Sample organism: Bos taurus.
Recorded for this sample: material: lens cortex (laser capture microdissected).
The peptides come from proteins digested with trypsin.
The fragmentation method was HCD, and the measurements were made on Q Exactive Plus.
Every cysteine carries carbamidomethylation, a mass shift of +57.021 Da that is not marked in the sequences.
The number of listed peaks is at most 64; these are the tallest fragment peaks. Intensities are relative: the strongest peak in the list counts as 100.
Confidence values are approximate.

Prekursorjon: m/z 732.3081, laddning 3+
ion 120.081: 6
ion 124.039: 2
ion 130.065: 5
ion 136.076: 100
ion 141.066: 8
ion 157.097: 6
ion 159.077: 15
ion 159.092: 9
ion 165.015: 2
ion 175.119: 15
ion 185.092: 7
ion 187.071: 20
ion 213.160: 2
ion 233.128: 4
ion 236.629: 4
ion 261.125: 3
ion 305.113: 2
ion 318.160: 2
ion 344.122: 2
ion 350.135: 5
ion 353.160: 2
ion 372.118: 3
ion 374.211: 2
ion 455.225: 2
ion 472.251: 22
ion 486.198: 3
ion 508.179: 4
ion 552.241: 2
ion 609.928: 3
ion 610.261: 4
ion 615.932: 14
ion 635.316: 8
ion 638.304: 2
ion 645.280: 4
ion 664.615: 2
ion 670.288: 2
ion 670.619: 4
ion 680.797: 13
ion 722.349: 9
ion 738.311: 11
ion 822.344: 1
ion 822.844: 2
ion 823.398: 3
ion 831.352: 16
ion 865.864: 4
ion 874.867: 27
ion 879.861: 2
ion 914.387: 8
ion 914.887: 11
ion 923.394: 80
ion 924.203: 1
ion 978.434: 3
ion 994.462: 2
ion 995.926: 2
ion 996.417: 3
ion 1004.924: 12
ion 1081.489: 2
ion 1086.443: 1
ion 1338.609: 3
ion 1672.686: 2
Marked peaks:
ion	m/z
y1	175.12
y4	472.25
y4(2+)	236.63
y5	635.32
y5(2+)	318.16
y6	722.35
y7	823.40
y9	994.46
y10	1081.49
y12	1338.61
y13(2+)	738.31
y14(2+)	831.35
y15(2+)	874.87
y16(2+)	923.39
y16(3+)	615.93
y17(2+)	1004.92
y17(3+)	670.29
b2	187.07
b3	350.14
y4-17	455.23
y6-17(2+)	353.16
y14-18(2+)	822.34
y14-17(2+)	822.84
y15-18(2+)	865.86
y16-18(2+)	914.39
y16-17(2+)	914.89
y17-18(2+)	995.93
y17-17(2+)	996.42
a2	159.08
internal PS-28	157.10
internal PS	185.09
internal YP-28	233.13
internal YP	261.13
internal PSWD(na)	508.18
immonium Y	136.08
immonium W	159.09
y17(3+)+i	670.62
Candidates:
1) GEYPSWDAWSGNTSYPAER with a sodium ion in place of a proton (+21.982 Da) (unlocalised): strong
Protein match: Beta-crystallin A4 (CRYBA4, P11842)
Protein positions: 86-104